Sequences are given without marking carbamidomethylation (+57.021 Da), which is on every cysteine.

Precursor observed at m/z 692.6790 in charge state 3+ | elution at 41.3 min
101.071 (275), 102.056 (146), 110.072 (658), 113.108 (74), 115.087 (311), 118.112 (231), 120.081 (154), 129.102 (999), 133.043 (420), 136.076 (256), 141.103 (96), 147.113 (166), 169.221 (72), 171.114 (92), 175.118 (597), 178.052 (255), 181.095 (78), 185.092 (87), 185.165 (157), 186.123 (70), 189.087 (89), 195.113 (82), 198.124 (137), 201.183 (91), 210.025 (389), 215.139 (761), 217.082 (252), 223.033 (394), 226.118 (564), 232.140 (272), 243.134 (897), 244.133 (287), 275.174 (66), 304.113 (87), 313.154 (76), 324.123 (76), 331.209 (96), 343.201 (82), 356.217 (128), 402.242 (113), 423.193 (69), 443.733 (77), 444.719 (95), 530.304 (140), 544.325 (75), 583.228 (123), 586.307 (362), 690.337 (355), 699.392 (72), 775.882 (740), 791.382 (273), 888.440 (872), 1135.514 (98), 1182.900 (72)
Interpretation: LEIVDKGSVSCPTCQAVGR (99%)
Chemical formula: C85H146N26O30S2 | Precursor mass error: +0.6 ppm | Explained intensity: 41% | Protein match: Zinc finger protein 512 (ZNF512, Q96ME7) | Location: 161-179 | Organism: Homo sapiens | Observed mass: 2075.015 Da | Residues whose order the peaks leave open: L1-E2, V4-V9, S10-C11
Identified fragments: Q immonium (101.071) | E immonium (102.056) | C(cam) immonium (133.043) | y1 (175.118) | a2 (215.139) | y2 (232.140) | b2 (243.134) | y3 (331.209) | b3 (356.217) | y4 (402.242) | y8(2+) (444.719) | y5 (530.304) | y6 (690.337) | y7 (791.382) | y8 (888.440) | y10 (1135.514)

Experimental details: Sample species: Homo sapiens. Sample details: material: colon tissue; method: LC-MS/MS, Q Exactive HF. The experiment used HCD for fragmentation.